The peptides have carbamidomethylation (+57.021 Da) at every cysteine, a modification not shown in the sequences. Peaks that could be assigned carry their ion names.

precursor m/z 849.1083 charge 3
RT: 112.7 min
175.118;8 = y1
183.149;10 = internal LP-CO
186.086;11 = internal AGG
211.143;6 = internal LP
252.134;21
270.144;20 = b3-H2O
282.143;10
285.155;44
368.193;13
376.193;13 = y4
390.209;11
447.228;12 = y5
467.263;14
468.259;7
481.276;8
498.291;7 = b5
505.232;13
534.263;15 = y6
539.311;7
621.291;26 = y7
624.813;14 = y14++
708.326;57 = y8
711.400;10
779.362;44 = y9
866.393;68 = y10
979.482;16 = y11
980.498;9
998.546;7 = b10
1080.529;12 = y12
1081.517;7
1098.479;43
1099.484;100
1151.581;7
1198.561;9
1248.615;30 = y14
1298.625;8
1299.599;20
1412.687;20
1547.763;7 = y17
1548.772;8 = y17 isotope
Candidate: SSLPISLQATPTTPATLSASSSAGGSR (confidence 0.99)
Chemical formula: C106H181N31O41
Theoretical neutral mass: 2544.3031 Da
Matched intensity: 51%
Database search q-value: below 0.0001
Source protein: Transcription factor E3 (Tfe3, Q64092)
Protein positions: 76-102

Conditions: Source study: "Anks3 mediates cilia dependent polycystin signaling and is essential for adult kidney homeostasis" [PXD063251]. Sample source (organism): Mus musculus. Sample details: strain: Pkd1 flox/flox; Pax8rtTA; TetOCre; material: primary kidney cell culture; extract: anti-Anks3 immunoprecipitate, 75 kDa gel band. The proteins underwent trypsin digestion. Instrument for these spectra: Q Exactive Plus.